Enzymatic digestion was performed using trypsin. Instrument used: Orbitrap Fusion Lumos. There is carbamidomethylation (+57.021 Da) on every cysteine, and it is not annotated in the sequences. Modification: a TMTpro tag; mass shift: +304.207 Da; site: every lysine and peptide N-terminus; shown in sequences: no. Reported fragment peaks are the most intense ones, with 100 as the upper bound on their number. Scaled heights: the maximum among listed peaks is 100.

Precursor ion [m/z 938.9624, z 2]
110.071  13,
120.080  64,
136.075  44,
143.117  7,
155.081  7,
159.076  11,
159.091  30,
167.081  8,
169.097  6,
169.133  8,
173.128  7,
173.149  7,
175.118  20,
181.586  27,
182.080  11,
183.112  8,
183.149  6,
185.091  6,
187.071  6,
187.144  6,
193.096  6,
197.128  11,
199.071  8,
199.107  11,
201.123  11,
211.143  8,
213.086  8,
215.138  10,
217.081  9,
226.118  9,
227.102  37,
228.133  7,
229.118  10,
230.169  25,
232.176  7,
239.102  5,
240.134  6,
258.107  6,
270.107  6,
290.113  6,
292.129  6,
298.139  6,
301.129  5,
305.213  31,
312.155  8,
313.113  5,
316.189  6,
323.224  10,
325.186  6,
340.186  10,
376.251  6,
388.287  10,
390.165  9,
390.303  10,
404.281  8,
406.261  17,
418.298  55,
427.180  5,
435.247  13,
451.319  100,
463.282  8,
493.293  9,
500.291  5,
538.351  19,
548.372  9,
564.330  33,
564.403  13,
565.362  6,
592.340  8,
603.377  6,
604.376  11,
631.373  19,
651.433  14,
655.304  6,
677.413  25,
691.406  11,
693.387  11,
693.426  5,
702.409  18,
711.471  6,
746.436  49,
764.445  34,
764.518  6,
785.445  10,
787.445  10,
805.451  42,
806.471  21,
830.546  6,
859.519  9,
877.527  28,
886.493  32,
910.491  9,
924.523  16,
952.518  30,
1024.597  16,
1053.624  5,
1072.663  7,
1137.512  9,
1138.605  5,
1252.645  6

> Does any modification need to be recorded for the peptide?
Nope.

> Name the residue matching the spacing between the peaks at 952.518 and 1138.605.
It works out to 186.087, which fits tryptophan (W) (residue mass 186.079).

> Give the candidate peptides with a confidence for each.
LWSNFWGGLSADGY [secure, 99%]

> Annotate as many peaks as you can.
[(120.08, "imm F"), (136.08, "imm Y"), (159.09, "imm W"), (182.08, "y1"), (228.13, "int(GGL)"), (239.10, "y2"), (301.13, "int(WGG)"), (305.21, "tag ion"), (390.30, "a1"), (418.30, "b1"), (604.38, "b2"), (691.41, "b3"), (787.45, "b4-18"), (805.45, "b4"), (924.52, "a5"), (952.52, "b5"), (1138.61, "b6"), (1252.65, "b8")]

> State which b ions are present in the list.
b1, b2, b3, b4, b5, b6 and b8.

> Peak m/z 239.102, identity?
The annotation at m/z 239.102 is y2, which stands for the last 2 residues (GY), charge 1+.

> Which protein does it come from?
Procollagen-lysine,2-oxoglutarate 5-dioxygenase 1 (Plod1, Q9R0E2), residues 415 to 428; number of other genes with the same peptide: 1.